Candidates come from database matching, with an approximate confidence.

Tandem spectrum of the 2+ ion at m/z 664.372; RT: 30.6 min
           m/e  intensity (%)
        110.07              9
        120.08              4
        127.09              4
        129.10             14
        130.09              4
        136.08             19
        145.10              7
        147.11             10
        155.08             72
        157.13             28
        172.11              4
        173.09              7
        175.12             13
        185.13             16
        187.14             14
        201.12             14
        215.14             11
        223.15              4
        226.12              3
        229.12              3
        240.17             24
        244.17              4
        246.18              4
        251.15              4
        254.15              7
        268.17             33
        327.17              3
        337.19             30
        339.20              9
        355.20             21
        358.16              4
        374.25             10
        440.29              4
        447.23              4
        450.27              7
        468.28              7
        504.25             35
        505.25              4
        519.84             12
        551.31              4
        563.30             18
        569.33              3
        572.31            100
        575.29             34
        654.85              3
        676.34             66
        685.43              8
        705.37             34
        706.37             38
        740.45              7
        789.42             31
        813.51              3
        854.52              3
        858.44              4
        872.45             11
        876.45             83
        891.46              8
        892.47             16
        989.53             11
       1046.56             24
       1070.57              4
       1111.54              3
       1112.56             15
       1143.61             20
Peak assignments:
175.12: y(1)
447.23: y(4)
504.25: y(5)
575.29: y(6)
676.34: y(7)
789.42: y(8)
876.45: y(9)
989.53: y(10)
1046.56: y(11)
1143.61: y(12)
572.31: y(12) 2+
185.13: b(2)
339.20: b(4)
858.44: y(9)-H2O
563.30: y(12)-H2O 2+
157.13: a(2)
127.09: internal PG-CO
145.10: internal TA-CO
155.08: internal PG
173.09: internal TA
187.14: internal LT-CO
201.12: internal IS
215.14: internal LT
226.12: internal APG
268.17: internal PGI
355.20: internal PGIS
468.28: internal PGISL
569.33: internal PGISLT
Candidate sequences:
  LAPGISLTAGSQGR (0.99)
Mods: none | Explained intensity: 67% | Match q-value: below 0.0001 | Species: Myxococcus xanthus | Precursor neutral mass: 1326.729 Da | Order taken from the database: L1-A2, S11-G13

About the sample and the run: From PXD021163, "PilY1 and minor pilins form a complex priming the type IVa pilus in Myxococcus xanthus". The biological material was derived from Myxococcus xanthus DK 1622. The sample: strain: DK1622 derivative. enzyme=trypsin. Recorded on Q Exactive.